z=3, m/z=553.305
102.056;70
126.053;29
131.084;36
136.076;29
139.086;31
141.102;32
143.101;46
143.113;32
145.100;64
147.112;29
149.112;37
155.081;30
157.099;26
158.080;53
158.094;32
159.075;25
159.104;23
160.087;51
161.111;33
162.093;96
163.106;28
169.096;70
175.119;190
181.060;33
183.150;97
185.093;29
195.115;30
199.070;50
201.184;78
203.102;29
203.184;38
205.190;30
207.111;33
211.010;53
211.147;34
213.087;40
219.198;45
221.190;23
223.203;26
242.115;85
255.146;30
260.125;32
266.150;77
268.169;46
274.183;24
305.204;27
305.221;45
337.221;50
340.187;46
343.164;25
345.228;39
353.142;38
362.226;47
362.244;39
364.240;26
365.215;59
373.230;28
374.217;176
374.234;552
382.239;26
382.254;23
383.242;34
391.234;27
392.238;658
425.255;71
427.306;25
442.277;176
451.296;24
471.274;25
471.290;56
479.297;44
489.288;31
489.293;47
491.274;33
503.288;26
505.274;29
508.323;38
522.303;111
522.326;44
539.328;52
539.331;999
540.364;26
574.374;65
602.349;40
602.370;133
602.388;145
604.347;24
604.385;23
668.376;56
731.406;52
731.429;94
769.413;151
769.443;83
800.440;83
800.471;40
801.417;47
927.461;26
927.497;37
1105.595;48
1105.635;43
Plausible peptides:
1. (+304.21)-SPIESATEPPAVR (confidence 0.99)
PTMs: an iTRAQ 8-plex tag on the N-terminus; Calculated monoisotopic mass: 1656.8990 Da; Matched intensity: 48%; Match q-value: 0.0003; Protein match: SEC24 homolog C, COPII coat complex component (SEC24C, A0ABI7ZV11); Position in protein: 982-994; Observed mass: 1656.893 Da; Order not shown by the fragments: S5-A6
Fragment matches: immonium E (102.06), internal PA-CO (141.10), y1-NH3 (158.09), internal PA (169.10), y1 (175.12), internal PP (195.12), internal SAT-H2O (242.12), internal SAT (260.13), internal PPA (266.15), y2 (274.18), internal PIE (340.19), y3 (345.23), b1 (392.24), y4-NH3 (425.26), y4 (442.28), b2-H2O (471.29), b2 (489.29), y5-NH3 (522.30), y5 (539.33), b3 (602.39), y6 (668.38), b4 (731.43), y7 (769.41), b5-H2O (800.44), y9 (927.50)

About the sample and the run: This sample is of Felis catus origin. Proteins were digested with trypsin. Instrument for these spectra: TripleTOF 5600.